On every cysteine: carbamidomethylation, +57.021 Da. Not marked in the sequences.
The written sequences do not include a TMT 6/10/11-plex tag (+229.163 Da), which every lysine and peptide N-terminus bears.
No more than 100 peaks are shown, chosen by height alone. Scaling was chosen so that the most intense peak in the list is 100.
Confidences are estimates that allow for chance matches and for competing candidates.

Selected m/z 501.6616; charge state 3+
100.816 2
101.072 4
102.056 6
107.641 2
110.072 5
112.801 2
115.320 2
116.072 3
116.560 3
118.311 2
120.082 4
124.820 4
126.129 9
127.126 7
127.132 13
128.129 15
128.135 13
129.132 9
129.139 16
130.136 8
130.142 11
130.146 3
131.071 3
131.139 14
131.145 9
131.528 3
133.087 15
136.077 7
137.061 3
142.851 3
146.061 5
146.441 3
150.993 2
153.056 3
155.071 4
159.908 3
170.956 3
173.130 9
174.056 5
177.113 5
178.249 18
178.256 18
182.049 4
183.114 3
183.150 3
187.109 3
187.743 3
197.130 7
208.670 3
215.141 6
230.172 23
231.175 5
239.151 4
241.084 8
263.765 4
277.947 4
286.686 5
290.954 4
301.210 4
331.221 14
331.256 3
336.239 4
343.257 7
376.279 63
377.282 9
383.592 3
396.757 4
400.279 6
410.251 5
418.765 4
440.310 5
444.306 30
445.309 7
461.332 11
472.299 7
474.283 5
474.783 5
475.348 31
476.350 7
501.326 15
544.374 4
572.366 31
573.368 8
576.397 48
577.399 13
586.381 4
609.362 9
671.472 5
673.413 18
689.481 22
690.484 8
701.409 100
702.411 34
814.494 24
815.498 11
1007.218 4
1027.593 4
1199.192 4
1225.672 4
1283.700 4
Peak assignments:
701.41 b4
376.28 y1
576.40 y3
702.41 b4 iso1
475.35 y2
572.37 b3
444.31 b2
814.49 b5
230.17 whole tag
689.48 y4
673.41 a4
129.14 reporter
128.13 reporter
331.22 b1
131.14 reporter
577.40 y3 iso1
127.13 reporter
128.14 reporter
815.50 b5 iso1
130.14 reporter
129.13 reporter
126.13 reporter
377.28 y1 iso1
131.15 reporter
690.48 y4 iso1
573.37 b3 iso1
130.14 reporter
127.13 reporter
476.35 y2 iso1
445.31 b2 iso1
197.13 int. LT-18
102.06 imm. E
215.14 int. LT
671.47 y4-18
231.18 whole tag iso1
101.07 imm. Q
336.24 y4-18(2+)
544.37 a3
130.15 reporter
Match: TLQEILTVK, probability 99%
Modifications: only the fixed ones; Molecular formula: C63[13C]8H125N13[15N]2O19; Mass error: +9.6 ppm; Intensity explained: 69%; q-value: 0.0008; Protein's organism: Desulfitobacterium hafniense; Specificity: one end was not made by the enzyme

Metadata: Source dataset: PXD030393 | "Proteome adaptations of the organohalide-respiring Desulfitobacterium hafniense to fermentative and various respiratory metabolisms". Sampled organism(s): Desulfitobacterium hafniense DCB-2. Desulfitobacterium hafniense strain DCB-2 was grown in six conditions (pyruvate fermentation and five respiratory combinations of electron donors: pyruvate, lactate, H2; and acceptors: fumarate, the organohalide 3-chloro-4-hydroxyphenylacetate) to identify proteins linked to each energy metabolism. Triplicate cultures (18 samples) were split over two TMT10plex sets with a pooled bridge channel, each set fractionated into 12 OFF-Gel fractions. The sample: strain: DCB-2; material: cells; extract: OFF-Gel peptide fraction; fraction: 04. The enzyme used for digestion was trypsin. Run on Orbitrap Fusion Lumos, fragmented with HCD.